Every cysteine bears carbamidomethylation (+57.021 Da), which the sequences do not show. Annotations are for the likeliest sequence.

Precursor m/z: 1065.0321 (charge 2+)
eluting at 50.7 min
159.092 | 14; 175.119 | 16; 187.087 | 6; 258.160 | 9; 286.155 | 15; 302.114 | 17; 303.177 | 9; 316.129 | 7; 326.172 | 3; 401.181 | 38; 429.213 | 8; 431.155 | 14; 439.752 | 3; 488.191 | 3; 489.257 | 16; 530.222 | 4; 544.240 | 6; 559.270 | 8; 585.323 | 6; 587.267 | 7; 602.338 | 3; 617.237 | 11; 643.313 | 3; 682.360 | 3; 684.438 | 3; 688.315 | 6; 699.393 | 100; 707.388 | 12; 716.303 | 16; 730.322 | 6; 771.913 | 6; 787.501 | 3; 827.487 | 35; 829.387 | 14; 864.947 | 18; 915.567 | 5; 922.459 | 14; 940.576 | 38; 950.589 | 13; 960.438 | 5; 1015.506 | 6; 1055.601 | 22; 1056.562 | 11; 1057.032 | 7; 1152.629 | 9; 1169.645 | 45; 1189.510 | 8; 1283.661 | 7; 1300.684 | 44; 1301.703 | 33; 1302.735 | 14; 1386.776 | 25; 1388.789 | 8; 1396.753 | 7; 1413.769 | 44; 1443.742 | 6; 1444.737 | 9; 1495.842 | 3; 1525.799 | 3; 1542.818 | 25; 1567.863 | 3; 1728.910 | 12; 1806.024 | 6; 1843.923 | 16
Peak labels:
699.393: y5
1169.645: y9
1300.684: y10
1413.769: y11
940.576: y7
401.181: b3
827.487: y6
1542.818: y12
1055.601: y8
864.947: y13²⁺
302.114: int WD
716.303: b5
175.119: y1
489.257: y3
1843.923: y14
286.155: b2
431.155: int DWE
922.459: y14²⁺
829.387: b6
159.092: imm. W
707.388: y11²⁺
1728.910: y13
617.237: int WDWE
258.160: a2
303.177: y2
1152.629: y9-NH3
1189.510: b9
559.270: a4
429.213: int WEL
1283.661: y10-NH3
316.129: int WE
1396.753: y11-NH3
587.267: b4
771.913: y12²⁺
1015.506: y15²⁺
585.323: y9²⁺
544.240: int DWEL
960.438: b7
682.360: y5-NH3
602.338: y4
488.191: int WDW
1525.799: y12-NH3
Proposed peptides:
1) VWDWELMNDIKPIWQR	very high
Modifications: none; Precursor error: -3.2 ppm; Protein match: Endoplasmin (HSP90B1, P14625); Organism: Homo sapiens

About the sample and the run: The material is from Homo sapiens. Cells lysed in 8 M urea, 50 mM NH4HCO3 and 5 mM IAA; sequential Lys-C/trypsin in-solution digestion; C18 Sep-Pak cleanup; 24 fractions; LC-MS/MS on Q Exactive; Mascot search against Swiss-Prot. Experimental condition: run type: fraction series; strain: Hep3B; material: cells; health: hepatocellular carcinoma; method: Q Exactive, data-dependent LC-MS/MS; fraction: fraction 18. The spectra were recorded with HCD fragmentation.